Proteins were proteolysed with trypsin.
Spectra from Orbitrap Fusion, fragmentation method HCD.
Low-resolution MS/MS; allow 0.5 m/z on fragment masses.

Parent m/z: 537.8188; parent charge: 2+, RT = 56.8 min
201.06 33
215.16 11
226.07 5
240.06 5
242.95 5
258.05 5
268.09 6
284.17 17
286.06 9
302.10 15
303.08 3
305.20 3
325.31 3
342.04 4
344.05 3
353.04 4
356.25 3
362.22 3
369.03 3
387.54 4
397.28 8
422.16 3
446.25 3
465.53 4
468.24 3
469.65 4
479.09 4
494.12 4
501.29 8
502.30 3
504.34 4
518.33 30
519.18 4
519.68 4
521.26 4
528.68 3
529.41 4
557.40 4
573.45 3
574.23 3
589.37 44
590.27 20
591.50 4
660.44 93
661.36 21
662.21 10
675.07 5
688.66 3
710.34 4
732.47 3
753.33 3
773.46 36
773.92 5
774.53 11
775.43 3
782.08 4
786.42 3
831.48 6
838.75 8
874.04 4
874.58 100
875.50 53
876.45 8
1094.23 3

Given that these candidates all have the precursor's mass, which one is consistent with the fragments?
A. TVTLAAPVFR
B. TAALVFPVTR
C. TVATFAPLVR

Candidate A, TVTLAAPVFR. How many b and y ions match? 10 for A, 1 for B and 5 for C.

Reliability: firm, 99%
Marked peaks: y8 (874.58) | y6 (660.44) | y8 iso1 (875.50) | y5 (589.37) | y7 (773.46) | b2 (201.06) | y4 (518.33) | y6 iso1 (661.36) | y5 iso1 (590.27) | b3-H2O (284.17) | b3 (302.10) | y4-NH3 (501.29) | b4-H2O (397.28) | b6 (557.40) | y4 iso1 (519.18) | y2-NH3 (305.20) | b5-H2O (468.24) | y4-NH3 iso1 (502.30)